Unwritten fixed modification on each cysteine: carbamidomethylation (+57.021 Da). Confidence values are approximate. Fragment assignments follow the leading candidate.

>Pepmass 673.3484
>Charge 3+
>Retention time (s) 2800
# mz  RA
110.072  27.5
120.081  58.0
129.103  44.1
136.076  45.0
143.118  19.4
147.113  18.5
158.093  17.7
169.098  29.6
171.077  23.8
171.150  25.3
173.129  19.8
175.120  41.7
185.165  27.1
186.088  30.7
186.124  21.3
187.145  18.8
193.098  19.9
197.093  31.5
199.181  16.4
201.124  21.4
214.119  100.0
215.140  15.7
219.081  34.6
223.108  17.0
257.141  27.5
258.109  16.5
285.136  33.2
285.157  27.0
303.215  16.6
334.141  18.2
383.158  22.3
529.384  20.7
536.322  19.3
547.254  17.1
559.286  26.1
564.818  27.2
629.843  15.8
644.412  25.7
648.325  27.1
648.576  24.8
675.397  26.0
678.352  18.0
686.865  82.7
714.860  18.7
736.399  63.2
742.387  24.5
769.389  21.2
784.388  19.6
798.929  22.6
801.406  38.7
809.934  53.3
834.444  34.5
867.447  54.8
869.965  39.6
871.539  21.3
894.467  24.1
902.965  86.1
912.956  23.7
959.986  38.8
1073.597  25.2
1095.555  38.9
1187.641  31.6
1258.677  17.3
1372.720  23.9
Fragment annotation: 175.120: y1, 303.215: y2, 529.384: y4, 644.412: y5, 871.539: y7, 1073.597: y9, 1187.641: y10, 1258.677: y11, 629.843: y11++, 1372.720: y12, 686.865: y12++, 736.399: y13++, 809.934: y14++, 867.447: y15++, 902.965: y16++, 959.986: y17++, 214.119: b2, 285.157: b3, 547.254: b5, 158.093: y1-NH3, 678.352: y12-NH3++, 197.093: b2-NH3, 383.158: b4-NH3, 186.124: a2, 186.088: internal NA, 334.141: internal ADF, 120.081: Imm-F
Proposed peptide: VNADFVNANSDQVDLLKR 99%
Modified residues: none; Theoretical neutral mass: 2017.0229 Da; Matched intensity: 51%; Bond coverage: 14 of 17; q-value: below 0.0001; Observed mass: 2017.023 Da

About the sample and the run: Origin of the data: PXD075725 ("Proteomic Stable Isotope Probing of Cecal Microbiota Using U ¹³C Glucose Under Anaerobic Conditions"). The proteins were cleaved with trypsin. Which instrument and fragmentation? Orbitrap Fusion Lumos and HCD.